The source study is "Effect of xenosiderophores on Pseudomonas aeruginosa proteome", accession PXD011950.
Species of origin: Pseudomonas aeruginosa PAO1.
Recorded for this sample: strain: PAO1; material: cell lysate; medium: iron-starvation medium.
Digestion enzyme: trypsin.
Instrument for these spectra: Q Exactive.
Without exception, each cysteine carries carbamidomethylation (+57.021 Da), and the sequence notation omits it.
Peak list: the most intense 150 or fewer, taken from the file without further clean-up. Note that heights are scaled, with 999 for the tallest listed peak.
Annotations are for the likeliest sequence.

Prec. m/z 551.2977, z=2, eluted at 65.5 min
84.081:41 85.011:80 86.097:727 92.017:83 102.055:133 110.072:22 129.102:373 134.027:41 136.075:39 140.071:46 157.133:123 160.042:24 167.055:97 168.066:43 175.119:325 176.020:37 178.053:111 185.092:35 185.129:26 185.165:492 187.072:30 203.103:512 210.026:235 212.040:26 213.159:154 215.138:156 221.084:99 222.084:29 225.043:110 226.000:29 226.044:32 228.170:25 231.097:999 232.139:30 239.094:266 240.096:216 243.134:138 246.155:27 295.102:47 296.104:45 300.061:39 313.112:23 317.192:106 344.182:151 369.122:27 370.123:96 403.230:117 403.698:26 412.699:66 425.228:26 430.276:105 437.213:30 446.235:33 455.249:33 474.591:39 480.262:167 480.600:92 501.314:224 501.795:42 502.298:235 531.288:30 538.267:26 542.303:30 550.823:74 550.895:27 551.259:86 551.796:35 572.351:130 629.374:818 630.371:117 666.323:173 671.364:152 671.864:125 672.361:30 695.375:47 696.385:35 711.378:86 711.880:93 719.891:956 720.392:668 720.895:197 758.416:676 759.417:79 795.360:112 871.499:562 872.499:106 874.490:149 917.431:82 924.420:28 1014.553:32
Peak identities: immonium L/I (86.097), immonium E (102.055), internal AL-CO (157.133), y1 (175.119), internal AL (185.129), internal EG (187.072), a2 (203.103), internal EL-CO (215.138), b2 (231.097), internal EL (243.134), y2 (246.155), y3 (317.192), b3 (344.182), y4 (430.276), y5 (501.314), y6 (572.351), y7 (629.374), y7 isotope (630.371), y8 (758.416), y8 isotope (759.417), y9 (871.499), y9 isotope (872.499)
ID: TELEGAALAAR
Probability: 0.99
Competing matches: -
Modifications: none | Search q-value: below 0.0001 | Protein's organism: Pseudomonas aeruginosa | Neutral mass: 1100.581 Da | Order not shown by the fragments: T1-E2